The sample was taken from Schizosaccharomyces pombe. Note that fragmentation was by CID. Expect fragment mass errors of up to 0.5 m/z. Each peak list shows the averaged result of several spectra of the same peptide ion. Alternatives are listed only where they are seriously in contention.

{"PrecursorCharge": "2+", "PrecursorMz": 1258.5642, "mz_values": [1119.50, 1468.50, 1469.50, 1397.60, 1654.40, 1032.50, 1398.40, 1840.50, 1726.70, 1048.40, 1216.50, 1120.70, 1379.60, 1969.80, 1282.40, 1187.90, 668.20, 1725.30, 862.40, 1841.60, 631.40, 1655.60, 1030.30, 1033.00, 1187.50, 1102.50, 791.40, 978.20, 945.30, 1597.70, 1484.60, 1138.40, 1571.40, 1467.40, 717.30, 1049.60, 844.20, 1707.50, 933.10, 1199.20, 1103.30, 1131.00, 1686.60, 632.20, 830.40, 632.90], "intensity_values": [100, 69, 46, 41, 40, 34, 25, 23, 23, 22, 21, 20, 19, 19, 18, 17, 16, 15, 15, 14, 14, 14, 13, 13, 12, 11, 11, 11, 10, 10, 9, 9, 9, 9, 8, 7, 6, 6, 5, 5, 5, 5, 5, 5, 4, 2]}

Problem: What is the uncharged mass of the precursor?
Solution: First m/z − 1.00728, then × 2: 2515.114 Da.

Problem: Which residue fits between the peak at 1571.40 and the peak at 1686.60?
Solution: The difference is 115.20, which corresponds to aspartate (D), residue mass 115.03.

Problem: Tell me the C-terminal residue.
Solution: Lysine (K)

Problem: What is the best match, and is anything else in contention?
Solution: AALGAYEDAGEWYSSDQADALANK 99%

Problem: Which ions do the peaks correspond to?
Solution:
631.40 y6
830.40 y8
945.30 y9
1032.50 y10
1119.50 y11
1282.40 y12
1468.50 y13
1597.70 y14
1654.40 y15
1840.50 y17
1969.80 y18
1131.00 y21^2+
1187.90 y22^2+
791.40 b8
862.40 b9
1048.40 b11
1397.60 b13
1484.60 b14
1571.40 b15
1686.60 b16
632.90 y12-18^2+
1707.50 y16-18
844.20 b9-18
1030.30 b11-18
1216.50 b12-18
1379.60 b13-18
1102.50 y11-17 or y20^2+
1049.60 b11 iso1
1120.70 y11 iso1
1398.40 b13 iso1
1469.50 y13 iso1
1655.60 y15 iso1
1841.60 y17 iso1

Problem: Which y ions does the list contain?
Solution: y6, y8, y9, y10, y11, y12, y13, y14, y15, y17, y18, y21 and y22.

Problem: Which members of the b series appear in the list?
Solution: b8, b9, b11, b13, b14, b15 and b16.

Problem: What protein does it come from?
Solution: Probable vesicular-fusion protein sec17 homolog (sec17, Q9P4X4), residues 133 to 156.

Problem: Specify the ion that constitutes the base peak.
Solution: At m/z 1119.50 the ion is y11, which denotes the last 11 residues (SSDQADALANK), charge 1+.